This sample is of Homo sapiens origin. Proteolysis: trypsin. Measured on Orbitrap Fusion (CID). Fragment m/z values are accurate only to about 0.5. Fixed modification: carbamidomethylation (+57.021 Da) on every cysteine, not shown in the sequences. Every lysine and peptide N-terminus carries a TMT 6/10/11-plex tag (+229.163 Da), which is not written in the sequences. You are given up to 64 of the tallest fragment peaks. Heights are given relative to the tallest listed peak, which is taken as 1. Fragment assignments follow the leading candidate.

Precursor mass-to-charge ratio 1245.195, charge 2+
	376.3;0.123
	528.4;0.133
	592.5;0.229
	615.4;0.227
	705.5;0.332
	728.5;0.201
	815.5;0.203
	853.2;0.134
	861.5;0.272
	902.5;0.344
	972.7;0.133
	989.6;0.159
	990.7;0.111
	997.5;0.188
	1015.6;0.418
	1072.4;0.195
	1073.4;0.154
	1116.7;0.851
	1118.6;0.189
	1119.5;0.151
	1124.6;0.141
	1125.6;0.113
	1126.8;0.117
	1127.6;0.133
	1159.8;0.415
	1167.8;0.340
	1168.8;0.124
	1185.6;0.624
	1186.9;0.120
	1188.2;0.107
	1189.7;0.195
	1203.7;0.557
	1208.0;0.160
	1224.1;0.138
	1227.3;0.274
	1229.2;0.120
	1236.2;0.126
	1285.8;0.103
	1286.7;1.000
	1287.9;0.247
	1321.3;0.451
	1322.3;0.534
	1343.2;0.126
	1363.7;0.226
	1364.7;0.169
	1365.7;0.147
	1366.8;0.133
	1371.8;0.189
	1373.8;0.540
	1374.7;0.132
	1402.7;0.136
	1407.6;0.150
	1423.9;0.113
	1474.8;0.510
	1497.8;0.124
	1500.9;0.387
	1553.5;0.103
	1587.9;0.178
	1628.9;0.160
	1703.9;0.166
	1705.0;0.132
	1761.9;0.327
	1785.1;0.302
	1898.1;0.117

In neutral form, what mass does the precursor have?
Using (m/z − 1.00728) × 2, the mass is 2488.375 Da.

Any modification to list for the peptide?
No, none to report.

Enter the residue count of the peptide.
20 residues.

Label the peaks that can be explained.
376.3 y1
592.5 y3
705.5 y4
861.5 y6
989.6 y7
1118.6 y8
1189.7 y9
1286.7 y10
1373.8 y11
1474.8 y12
1587.9 y13
1761.9 y15
528.4 b3
615.4 b4
728.5 b5
815.5 b6
902.5 b7
1015.6 b8
1116.7 b9
1203.7 b10
1371.8 b12
1500.9 b13
1628.9 b14
1785.1 b16
1898.1 b17
997.5 b8-H2O
1185.6 b10-H2O
972.7 y7-NH3 or y17-H2O++
1236.2 precursor-H2O++
990.7 y7 isotope
1119.5 y8 isotope
1287.9 y10 isotope
1374.7 y11 isotope

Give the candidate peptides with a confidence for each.
IGQSLSSLTSPAEQGVLSEK
Chance of being right: 0.99